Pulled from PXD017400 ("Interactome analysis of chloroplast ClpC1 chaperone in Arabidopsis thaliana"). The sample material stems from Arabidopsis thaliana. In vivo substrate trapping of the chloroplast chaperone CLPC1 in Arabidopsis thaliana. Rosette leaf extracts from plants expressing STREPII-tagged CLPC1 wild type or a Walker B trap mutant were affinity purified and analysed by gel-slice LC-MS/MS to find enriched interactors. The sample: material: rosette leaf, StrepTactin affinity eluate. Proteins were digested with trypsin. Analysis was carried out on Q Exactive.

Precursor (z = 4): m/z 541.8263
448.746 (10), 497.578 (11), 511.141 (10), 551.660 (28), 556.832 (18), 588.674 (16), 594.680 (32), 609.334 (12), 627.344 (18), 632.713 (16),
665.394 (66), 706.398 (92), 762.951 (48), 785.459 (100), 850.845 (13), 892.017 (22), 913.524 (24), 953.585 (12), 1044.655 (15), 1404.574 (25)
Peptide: GIVLEKIGIEAKQPNSAIRK
How sure: 90%
Precursor mass error: +1.0 ppm
Intensity explained: 71%
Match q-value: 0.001
Measured neutral mass: 2163.276 Da
Peak identities:
ion	m/z
y8-NH3^2	448.746
y15^3	551.660
y10^2	556.832
y16^3	594.680
y18^3	665.394
y13^2	706.398
y14^2	762.951
y7	785.459
y8	913.524